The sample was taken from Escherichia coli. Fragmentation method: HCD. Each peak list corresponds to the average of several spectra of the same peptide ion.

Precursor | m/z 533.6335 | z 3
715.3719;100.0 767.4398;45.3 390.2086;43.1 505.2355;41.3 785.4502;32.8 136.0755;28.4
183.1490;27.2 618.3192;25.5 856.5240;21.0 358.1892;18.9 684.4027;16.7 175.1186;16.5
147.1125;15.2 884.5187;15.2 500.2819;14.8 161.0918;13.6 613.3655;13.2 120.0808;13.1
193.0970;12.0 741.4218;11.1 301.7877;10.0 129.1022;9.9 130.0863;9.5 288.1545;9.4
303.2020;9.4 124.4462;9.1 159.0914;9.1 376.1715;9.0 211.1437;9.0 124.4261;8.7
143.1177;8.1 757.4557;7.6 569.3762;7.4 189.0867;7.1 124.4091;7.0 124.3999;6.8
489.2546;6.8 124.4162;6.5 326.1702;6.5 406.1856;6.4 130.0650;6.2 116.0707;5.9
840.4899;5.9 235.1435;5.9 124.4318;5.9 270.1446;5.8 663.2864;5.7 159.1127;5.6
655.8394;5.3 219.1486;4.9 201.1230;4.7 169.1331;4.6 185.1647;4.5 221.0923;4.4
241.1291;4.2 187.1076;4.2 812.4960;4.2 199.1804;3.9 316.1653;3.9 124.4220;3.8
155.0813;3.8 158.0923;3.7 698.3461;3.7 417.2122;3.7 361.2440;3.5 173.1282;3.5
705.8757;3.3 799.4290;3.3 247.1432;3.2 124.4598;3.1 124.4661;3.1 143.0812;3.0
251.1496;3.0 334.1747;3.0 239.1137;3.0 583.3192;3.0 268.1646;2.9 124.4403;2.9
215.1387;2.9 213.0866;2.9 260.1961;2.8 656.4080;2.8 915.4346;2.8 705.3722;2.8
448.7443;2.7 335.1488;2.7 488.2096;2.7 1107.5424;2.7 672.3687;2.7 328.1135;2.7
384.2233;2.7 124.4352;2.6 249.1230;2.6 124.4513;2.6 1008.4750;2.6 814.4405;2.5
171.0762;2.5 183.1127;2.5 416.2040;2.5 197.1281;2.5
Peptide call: TRLEIATVPLDSGAR
Assignment confidence: 99%
Modified residues: none | From protein: Uncharacterized lipoprotein YeaY (yeaY, P0AA91) | Taxon: Escherichia coli | Residues whose order the peaks leave open: T1-E4, S12-A14
Peaks accounted for:
| m/z | ion |
|---|---|
| 158.0923 | y1-NH3 |
| 169.1331 | internal VP-CO |
| 173.1282 | internal TV-CO |
| 175.1186 | y1 |
| 183.1127 | internal TV-H2O |
| 183.1490 | internal PL-CO |
| 197.1281 | internal VP |
| 201.1230 | internal TV |
| 211.1437 | internal PL |
| 241.1291 | b2-NH3 |
| 326.1702 | internal PLD |
| 358.1892 | y7++ |
| 384.2233 | b7-H2O++ |
| 390.2086 | y4 |
| 488.2096 | y5-NH3 |
| 500.2819 | b4 |
| 505.2355 | y5 |
| 613.3655 | b5 |
| 618.3192 | y6 |
| 656.4080 | a6 |
| 684.4027 | b6 |
| 698.3461 | y7-NH3 |
| 715.3719 | y7 |
| 757.4557 | a7 |
| 767.4398 | b7-H2O |
| 785.4502 | b7 |
| 814.4405 | y8 |
| 856.5240 | a8 |
| 884.5187 | b8 |